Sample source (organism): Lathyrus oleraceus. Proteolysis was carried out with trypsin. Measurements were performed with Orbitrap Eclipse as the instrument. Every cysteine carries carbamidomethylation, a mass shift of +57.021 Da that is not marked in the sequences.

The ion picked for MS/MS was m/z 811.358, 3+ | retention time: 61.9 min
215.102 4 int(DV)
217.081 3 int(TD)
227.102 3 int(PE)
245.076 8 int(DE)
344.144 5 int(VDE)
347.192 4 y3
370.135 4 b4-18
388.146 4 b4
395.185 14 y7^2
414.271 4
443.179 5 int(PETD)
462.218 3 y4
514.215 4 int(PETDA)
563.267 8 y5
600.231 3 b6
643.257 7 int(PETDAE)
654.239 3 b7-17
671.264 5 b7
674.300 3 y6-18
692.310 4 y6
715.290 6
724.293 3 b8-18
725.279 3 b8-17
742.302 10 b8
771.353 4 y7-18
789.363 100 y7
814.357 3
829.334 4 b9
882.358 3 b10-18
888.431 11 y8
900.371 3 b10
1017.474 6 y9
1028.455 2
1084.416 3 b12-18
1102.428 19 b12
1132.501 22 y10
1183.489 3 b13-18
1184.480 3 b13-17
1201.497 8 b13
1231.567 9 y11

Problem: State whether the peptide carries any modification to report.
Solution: Negative.

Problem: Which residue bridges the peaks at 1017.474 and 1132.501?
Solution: Observed difference: 115.027. Matching residue: aspartate (D). Residue mass: 115.027.

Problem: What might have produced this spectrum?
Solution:
- ADSNPDAASASDVVDEVPETDAEK - near certain, 99%

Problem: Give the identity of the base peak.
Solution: Assignment for m/z 789.363: y7, i.e. the last 7 residues (PETDAEK), charge 1+.

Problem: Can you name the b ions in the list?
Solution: b4, b6, b7, b8, b9, b10, b12 and b13.

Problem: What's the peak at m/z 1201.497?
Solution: At m/z 1201.497: b13, corresponding to the first 13 residues (ADSNPDAASASDV), charge 1+.